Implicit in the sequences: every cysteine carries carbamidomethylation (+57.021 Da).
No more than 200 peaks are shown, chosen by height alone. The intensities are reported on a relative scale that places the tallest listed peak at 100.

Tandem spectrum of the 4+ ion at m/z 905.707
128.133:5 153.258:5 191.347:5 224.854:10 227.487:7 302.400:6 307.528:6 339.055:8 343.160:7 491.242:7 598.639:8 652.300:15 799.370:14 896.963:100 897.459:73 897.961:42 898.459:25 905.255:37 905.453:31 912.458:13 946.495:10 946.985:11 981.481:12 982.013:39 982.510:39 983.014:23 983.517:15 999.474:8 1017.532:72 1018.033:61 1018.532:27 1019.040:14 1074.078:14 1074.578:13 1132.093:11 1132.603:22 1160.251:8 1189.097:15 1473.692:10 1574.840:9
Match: HSQDLAFLSMLN[+0.9840]DIAAVPATAMPFRGYAVLGGER
Confidence: highly likely
Elemental formula: C161H251N43O48S2 | Bonds covered: 10 of 33 | Observed mass: 3618.799 Da
Annotation: 896.963 y17 2+ | 946.495 y18 2+ | 982.013 y19 2+ | 1017.532 y20 2+ | 1074.078 y21 2+ | 1189.097 y23 2+ | 652.300 b6 | 799.370 b7 | 912.458 b8 | 999.474 b9 | 1473.692 b13 | 981.481 b9-H2O | 491.242 b9-H2O 2+ | 897.459 y17 2+ isotope | 897.961 y17 2+ 2nd isotope | 898.459 y17 2+ 3rd isotope | 982.510 y19 2+ isotope | 983.014 y19 2+ 2nd isotope | 983.517 y19 2+ 3rd isotope | 1018.033 y20 2+ isotope | 1018.532 y20 2+ 2nd isotope | 1019.040 y20 2+ 3rd isotope | 1074.578 y21 2+ isotope

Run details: Sample organism: Homo sapiens. The sample: strain: HEK293; material: cells; method: affinity purification LC-MS/MS, Q Exactive. The digestion used trypsin. Fragmentation: HCD.